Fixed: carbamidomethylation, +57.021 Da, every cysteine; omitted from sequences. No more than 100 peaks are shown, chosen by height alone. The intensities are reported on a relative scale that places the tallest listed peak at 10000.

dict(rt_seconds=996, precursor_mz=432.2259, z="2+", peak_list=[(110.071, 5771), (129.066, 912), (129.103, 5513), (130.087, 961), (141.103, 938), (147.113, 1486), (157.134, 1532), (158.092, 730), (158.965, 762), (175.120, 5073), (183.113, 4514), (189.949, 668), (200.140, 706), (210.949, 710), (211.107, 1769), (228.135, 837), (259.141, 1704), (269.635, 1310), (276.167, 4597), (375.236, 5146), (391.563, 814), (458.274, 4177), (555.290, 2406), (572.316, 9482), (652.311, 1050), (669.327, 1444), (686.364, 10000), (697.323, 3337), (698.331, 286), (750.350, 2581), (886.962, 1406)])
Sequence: LNNM(+15.99)VTR, probability 99%
Modifications: oxidation on M4 | Calculated mass: 862.4331 Da | Mass error: +4.8 ppm | Explained intensity: 54% | Cleavages seen: 4 of 6 | From protein: Transcription elongation factor GreA (greA, A0A0B7GV08) | Protein positions: 792-798 | Observed mass: 862.437 Da | Residues the ladder does not order: L1-N2, N3-M4
What each peak is:
m/z 686.36: y6-CH4SO
m/z 572.32: y5-CH4SO
m/z 375.24: y3
m/z 175.12: y1
m/z 276.17: y2
m/z 458.27: y4-CH4SO
m/z 211.11: b2-NH3
m/z 259.14: y2-NH3
m/z 228.14: b2
m/z 158.09: y1-NH3
m/z 200.14: a2

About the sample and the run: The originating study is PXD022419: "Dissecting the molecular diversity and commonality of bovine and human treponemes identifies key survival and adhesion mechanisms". The sample: material: cell pellet. Peptides were produced with trypsin as the protease. Note that the instrument was Q Exactive.